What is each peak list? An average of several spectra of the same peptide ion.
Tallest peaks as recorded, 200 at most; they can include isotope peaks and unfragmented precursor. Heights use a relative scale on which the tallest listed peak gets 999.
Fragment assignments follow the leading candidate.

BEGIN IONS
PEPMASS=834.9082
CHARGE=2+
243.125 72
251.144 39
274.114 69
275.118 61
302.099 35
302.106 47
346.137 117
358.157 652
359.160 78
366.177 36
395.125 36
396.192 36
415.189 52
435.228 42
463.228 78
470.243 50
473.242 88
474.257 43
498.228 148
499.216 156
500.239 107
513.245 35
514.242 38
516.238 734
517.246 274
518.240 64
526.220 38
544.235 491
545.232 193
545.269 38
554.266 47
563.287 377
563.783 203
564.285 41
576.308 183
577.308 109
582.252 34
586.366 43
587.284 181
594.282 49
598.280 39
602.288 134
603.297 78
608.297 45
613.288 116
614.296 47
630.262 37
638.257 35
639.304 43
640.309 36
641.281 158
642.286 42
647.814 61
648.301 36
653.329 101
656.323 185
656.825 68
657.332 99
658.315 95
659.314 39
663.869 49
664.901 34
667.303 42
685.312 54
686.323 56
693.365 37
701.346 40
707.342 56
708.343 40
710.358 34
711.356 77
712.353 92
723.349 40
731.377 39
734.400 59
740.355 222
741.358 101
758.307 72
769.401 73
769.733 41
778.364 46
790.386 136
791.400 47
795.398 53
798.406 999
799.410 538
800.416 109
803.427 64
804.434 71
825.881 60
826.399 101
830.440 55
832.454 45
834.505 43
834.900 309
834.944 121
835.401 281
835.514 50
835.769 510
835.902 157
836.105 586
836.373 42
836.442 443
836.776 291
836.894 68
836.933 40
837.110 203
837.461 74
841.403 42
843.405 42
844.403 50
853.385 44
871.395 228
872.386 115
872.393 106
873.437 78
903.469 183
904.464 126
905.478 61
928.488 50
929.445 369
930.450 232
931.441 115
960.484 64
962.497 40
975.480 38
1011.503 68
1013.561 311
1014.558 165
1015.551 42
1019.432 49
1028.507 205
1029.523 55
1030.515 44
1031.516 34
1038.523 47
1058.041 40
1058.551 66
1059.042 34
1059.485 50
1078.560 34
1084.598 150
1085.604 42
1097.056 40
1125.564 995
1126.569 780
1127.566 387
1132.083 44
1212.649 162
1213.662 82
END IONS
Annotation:
251.144: HI internal
274.114: DW-28 internal
302.106: DW internal
358.157: b3
359.160: b3 M+1
366.177: VEH internal
463.228: PVEH internal
473.242: y4
498.228: DWPV internal
514.242: WPVM internal
516.238: a4
517.246: a4 M+1
518.240: a4 M+2
526.220: b4-18
544.235: b4
545.232: b4 M+1
563.287: y10(2+)
563.783: y10(2+) M+1
564.285: y10(2+) M+2
576.308: PVEHI internal
577.308: PVEHI internal M+1
602.288: y5
603.297: y5 M+1
613.288: a5
614.296: a5 M+1
641.281: b5
642.286: b5 M+1
653.329: PVMPVE internal
656.323: y11(2+)
656.825: y11(2+) M+1
657.332: y11(2+) M+2
667.303: b11(2+)
701.346: y6
712.353: a6
740.355: b6
741.358: b6 M+1
778.364: y13(2+)
798.406: y7
799.410: y7 M+1
800.416: y7 M+2
825.881: precursor-18(2+)
826.399: precursor-17(2+)
834.900: precursor(2+)
835.401: precursor(2+) M+1
835.902: precursor(2+) M+2
843.405: a7
853.385: b7-18
871.395: b7
872.386: b7 M+1
872.393: b7 M+1
929.445: y8
930.450: y8 M+1
931.441: y8 M+2
1028.507: y9
1029.523: y9 M+1
1030.515: y9 M+2
1031.516: y9 M+3
1125.564: y10
1126.569: y10 M+1
1127.566: y10 M+2
Plausible peptides:
1. LEDWPVMPVEHIGF [0.99]
Modifications: none
Molecular formula: C79H113N17O21S
Cleavages seen: 10 of 13
Order not shown by the fragments: E2-D3, I12-F14

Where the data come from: The analysed material came from Zea mays. These are CID spectra.